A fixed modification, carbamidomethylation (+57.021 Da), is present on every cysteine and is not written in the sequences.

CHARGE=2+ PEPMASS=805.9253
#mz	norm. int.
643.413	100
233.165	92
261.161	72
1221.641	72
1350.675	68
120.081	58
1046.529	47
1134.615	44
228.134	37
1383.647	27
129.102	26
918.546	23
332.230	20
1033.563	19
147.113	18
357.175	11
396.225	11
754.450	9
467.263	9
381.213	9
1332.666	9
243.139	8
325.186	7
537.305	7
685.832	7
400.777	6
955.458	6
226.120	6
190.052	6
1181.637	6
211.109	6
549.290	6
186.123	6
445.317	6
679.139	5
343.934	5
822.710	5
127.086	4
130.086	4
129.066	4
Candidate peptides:
#1 FLESTDFQPTIGKK (high)
Precursor error: +0.5 ppm; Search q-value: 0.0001; Observed mass: 1609.836 Da; Residues the ladder does not order: F1-L2, F7-Q8, P9-T10, G12-K13
What each peak is: 120.081 is Imm-F | 129.102 is y1-H2O+ | 130.086 is y1-NH3+ | 147.113 is y1+ | 186.123 is GK internal | 226.120 is QP internal | 233.165 is a2+ | 261.161 is b2+ | 332.230 is y3+ | 445.317 is y4+ | 643.413 is y6+ | 754.450 is y7-NH3+ | 918.546 is y8+ | 1033.563 is y9+ | 1134.615 is y10+ | 1221.641 is y11+ | 1332.666 is y12-H2O+ | 1350.675 is y12+

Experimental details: Organisms in this study: Spodoptera frugiperda and Trichoplusia ni. Sample details: strain: High Five; material: cells; extract: tryptic peptides, high pH reversed-phase prefractionated; method: MaxQuant Andromeda peak list, HCD FTMS. Enzyme: trypsin. Fragment peaks have been charge-reduced to 1+ wherever their charge could be determined.